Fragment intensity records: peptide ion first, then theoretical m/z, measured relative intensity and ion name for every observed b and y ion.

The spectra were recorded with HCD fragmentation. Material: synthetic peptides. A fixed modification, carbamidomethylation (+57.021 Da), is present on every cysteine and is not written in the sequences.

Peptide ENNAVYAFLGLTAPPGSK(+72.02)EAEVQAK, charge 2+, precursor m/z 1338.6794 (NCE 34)
1) 147.113;7 (y1+)
2) 244.093;9 (b2+)
3) 429.173;10 (b4+)
4) 445.277;6 (y4+)
5) 762.342;7 (b7+)
6) 1118.569;9 (y10+)
7) 1215.622;5 (y11+)
8) 1293.647;6 (b12+)
9) 1312.674;100 (y12+)
10) 1383.711;9 (y13+)
11) 1484.759;8 (y14+)
12) 1654.865;6 (y16+)

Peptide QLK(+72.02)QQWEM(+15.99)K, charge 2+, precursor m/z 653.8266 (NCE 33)
1) 147.113;62 (y1+)
2) 242.150;47 (b2+)
3) 294.148;100 (y2+)
4) 423.191;14 (y3+)
5) 442.266;42 (b3+)
6) 570.325;8 (b4+)
7) 609.270;56 (y4+)
8) 737.329;32 (y5+)
9) 865.387;37 (y6+)
10) 1065.503;49 (y7+)

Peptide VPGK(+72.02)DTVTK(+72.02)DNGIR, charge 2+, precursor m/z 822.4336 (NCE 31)
1) 175.119;33 (y1+)
2) 197.128;16 (b2+)
3) 254.150;3 (b3+)
4) 288.203;1 (y2+)
5) 345.224;5 (y3+)
6) 385.208;2 (b7++)
7) 454.266;13 (b4+)
8) 459.267;30 (y4+)
9) 569.293;6 (b5+)
10) 574.294;21 (y5+)
11) 593.304;1 (b10++)
12) 670.341;6 (b6+)
13) 695.862;3 (y11++)
14) 724.373;5 (y12++)
15) 735.378;3 (b13++)
16) 769.409;5 (b7+)
17) 772.899;100 (y13++)
18) 774.410;9 (y6+)
19) 870.457;1 (b8+)
20) 875.458;28 (y7+)
21) 974.527;25 (y8+)
22) 1070.573;1 (b9+)
23) 1075.574;31 (y9+)
24) 1185.600;5 (b10+)
25) 1190.601;44 (y10+)
26) 1299.643;1 (b11+)
27) 1390.717;8 (y11+)
28) 1447.739;26 (y12+)
29) 1544.792;5 (y13+)

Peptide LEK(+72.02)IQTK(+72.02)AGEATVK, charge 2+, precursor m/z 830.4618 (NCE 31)
1) 147.113;20 (y1+)
2) 243.134;8 (b2+)
3) 246.181;5 (y2+)
4) 338.187;3 (y7++)
5) 347.229;8 (y3+)
6) 418.266;14 (y4+)
7) 438.245;1 (y8++)
8) 443.250;100 (b3+)
9) 488.769;1 (y9++)
10) 547.309;3 (y5+)
11) 552.798;1 (y10++)
12) 556.334;9 (b4+)
13) 604.330;16 (y6+)
14) 609.340;2 (y11++)
15) 657.351;1 (b11++)
16) 675.367;26 (y7+)
17) 684.393;3 (b5+)
18) 709.398;1 (y12++)
19) 785.440;2 (b6+)
20) 875.483;23 (y8+)
21) 976.531;32 (y9+)
22) 985.556;2 (b7+)
23) 1056.594;1 (b8+)
24) 1104.589;47 (y10+)
25) 1217.674;32 (y11+)
26) 1242.658;1 (b10+)
27) 1417.790;6 (y12+)

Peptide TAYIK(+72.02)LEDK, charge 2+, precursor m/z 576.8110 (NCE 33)
1) 147.113;55 (y1+)
2) 173.092;65 (b2+)
3) 262.140;30 (y2+)
4) 336.155;22 (b3+)
5) 391.182;20 (y3+)
6) 504.266;32 (y4+)
7) 704.383;100 (y5+)
8) 817.467;70 (y6+)
9) 980.530;93 (y7+)
10) 1006.509;14 (b8+)
11) 1051.567;15 (y8+)

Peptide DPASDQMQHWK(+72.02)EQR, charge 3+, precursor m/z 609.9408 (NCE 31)
1) 175.119;54 (y1+)
2) 213.087;78 (b2+)
3) 284.124;46 (b3+)
4) 303.178;38 (y2+)
5) 371.156;16 (b4+)
6) 409.711;3 (y5++)
7) 432.220;13 (y3+)
8) 478.241;30 (y6++)
9) 542.270;3 (y7++)
10) 607.790;20 (y8++)
11) 614.242;5 (b6+)
12) 632.336;43 (y4+)
13) 671.820;14 (y9++)
14) 729.333;33 (y10++)
15) 745.282;3 (b7+)
16) 772.849;100 (y11++)
17) 808.368;84 (y12++)
18) 818.416;28 (y5+)
19) 856.894;3 (y13++)
20) 873.341;4 (b8+)
21) 955.474;53 (y6+)
22) 1010.400;2 (b9+)
23) 1083.533;14 (y7+)
24) 1214.573;1 (y8+)

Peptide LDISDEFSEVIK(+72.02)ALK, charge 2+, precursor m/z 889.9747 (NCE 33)
1) 147.113;19 (y1+)
2) 229.118;71 (b2+)
3) 260.197;16 (y2+)
4) 331.234;33 (y3+)
5) 342.202;16 (b3+)
6) 429.234;18 (b4+)
7) 531.350;72 (y4+)
8) 544.261;7 (b5+)
9) 644.434;45 (y5+)
10) 673.304;7 (b6+)
11) 743.503;29 (y6+)
12) 820.372;7 (b7+)
13) 872.545;33 (y7+)
14) 907.404;9 (b8+)
15) 959.577;100 (y8+)
16) 1036.447;4 (b9+)
17) 1106.646;75 (y9+)
18) 1135.515;1 (b10+)
19) 1235.688;33 (y10+)
20) 1350.715;46 (y11+)
21) 1437.747;81 (y12+)
22) 1550.831;7 (y13+)
23) 1665.858;5 (y14+)

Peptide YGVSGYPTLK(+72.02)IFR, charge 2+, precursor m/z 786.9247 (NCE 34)
1) 175.119;10 (y1+)
2) 221.092;19 (b2+)
3) 320.160;4 (b3+)
4) 322.187;4 (y2+)
5) 407.193;2 (b4+)
6) 435.271;3 (y3+)
7) 464.214;3 (b5+)
8) 473.790;6 (y7++)
9) 555.321;1 (y8++)
10) 627.277;1 (b6+)
11) 635.388;4 (y4+)
12) 748.472;4 (y5+)
13) 849.519;5 (y6+)
14) 946.572;100 (y7+)
15) 1109.635;10 (y8+)
16) 1166.657;23 (y9+)
17) 1253.689;41 (y10+)
18) 1352.757;2 (y11+)
19) 1409.779;3 (y12+)

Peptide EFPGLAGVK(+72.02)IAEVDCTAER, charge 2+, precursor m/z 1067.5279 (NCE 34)
1) 175.119;100 (y1+)
2) 277.118;36 (b2+)
3) 375.199;24 (y3+)
4) 431.193;14 (b4+)
5) 476.246;21 (y4+)
6) 544.277;19 (b5+)
7) 615.314;24 (b6+)
8) 672.335;28 (b7+)
9) 771.404;42 (b8+)
10) 1519.742;83 (y13+)
11) 1760.885;18 (y16+)

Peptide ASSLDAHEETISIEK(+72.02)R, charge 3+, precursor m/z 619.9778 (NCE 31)
1) 159.076;33 (b2+)
2) 175.119;36 (y1+)
3) 252.642;3 (y3++)
4) 352.701;6 (y5++)
5) 359.193;4 (b4+)
6) 375.235;40 (y2+)
7) 406.183;4 (b8++)
8) 504.278;51 (y3+)
9) 521.228;1 (b10++)
10) 545.257;3 (b6+)
11) 617.362;40 (y4+)
12) 621.286;5 (b12++)
13) 657.338;17 (y10++)
14) 682.315;3 (b7+)
15) 692.857;8 (y11++)
16) 704.394;100 (y5+)
17) 750.370;15 (y12++)
18) 806.912;7 (y13++)
19) 817.478;9 (y6+)
20) 842.407;2 (b15++)
21) 850.429;24 (y14++)
22) 893.945;10 (y15++)
23) 918.525;8 (y7+)
24) 940.401;11 (b9+)
25) 1041.448;22 (b10+)
26) 1047.568;5 (y8+)
27) 1176.611;14 (y9+)
28) 1313.670;1 (y10+)
29) 1499.734;1 (y12+)

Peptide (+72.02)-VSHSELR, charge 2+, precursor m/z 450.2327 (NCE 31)
1) 172.097;36 (b1+)
2) 175.119;74 (y1+)
3) 259.129;5 (b2+)
4) 288.203;56 (y2+)
5) 306.635;1 (b5++)
6) 321.172;49 (y5++)
7) 364.688;100 (y6++)
8) 396.188;13 (b3+)
9) 417.246;12 (y3+)
10) 504.278;95 (y4+)
11) 612.262;16 (b5+)
12) 641.337;30 (y5+)
13) 728.369;58 (y6+)

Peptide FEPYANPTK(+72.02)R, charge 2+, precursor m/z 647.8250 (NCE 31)
1) 175.119;22 (y1+)
2) 277.118;36 (b2+)
3) 374.171;4 (b3+)
4) 375.235;3 (y2+)
5) 379.711;1 (y6++)
6) 461.243;5 (y7++)
7) 476.283;5 (y3+)
8) 509.769;100 (y8++)
9) 537.234;1 (b4+)
10) 573.336;92 (y4+)
11) 608.271;2 (b5+)
12) 687.378;61 (y5+)
13) 722.314;1 (b6+)
14) 758.416;99 (y6+)
15) 819.367;1 (b7+)
16) 921.479;40 (y7+)
17) 1018.532;97 (y8+)
18) 1120.531;1 (b9+)
19) 1147.574;1 (y9+)

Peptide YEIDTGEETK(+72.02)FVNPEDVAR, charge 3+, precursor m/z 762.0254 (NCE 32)
1) 175.119;100 (y1+)
2) 246.156;7 (y2+)
3) 293.113;21 (b2+)
4) 343.677;12 (y6++)
5) 345.224;7 (y3+)
6) 400.698;5 (y7++)
7) 406.197;2 (b3+)
8) 460.251;3 (y4+)
9) 589.294;8 (y5+)
10) 622.272;2 (b5+)
11) 623.825;1 (y10++)
12) 674.349;3 (y11++)
13) 679.293;4 (b6+)
14) 686.347;62 (y6+)
15) 800.390;37 (y7+)
16) 808.336;1 (b7+)
17) 882.426;2 (y15++)
18) 899.458;30 (y8+)
19) 937.379;3 (b8+)
20) 970.426;1 (b16++)
21) 996.481;1 (y17++)
22) 1038.426;4 (b9+)
23) 1046.526;9 (y9+)
24) 1238.542;4 (b10+)
25) 1246.643;3 (y10+)
26) 1347.690;1 (y11+)
27) 1385.611;3 (b11+)

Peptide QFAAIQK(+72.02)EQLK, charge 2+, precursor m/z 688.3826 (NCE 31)
1) 147.113;61 (y1+)
2) 260.197;31 (y2+)
3) 276.134;53 (b2+)
4) 347.171;56 (b3+)
5) 388.255;29 (y3+)
6) 423.240;12 (y6++)
7) 430.237;3 (b7++)
8) 479.782;7 (y7++)
9) 517.298;40 (y4+)
10) 531.293;9 (b5+)
11) 558.788;2 (b9++)
12) 659.351;6 (b6+)
13) 717.414;67 (y5+)
14) 845.473;95 (y6+)
15) 859.467;4 (b7+)
16) 958.557;100 (y7+)
17) 988.510;1 (b8+)
18) 1029.594;54 (y8+)
19) 1100.631;60 (y9+)
20) 1247.699;7 (y10+)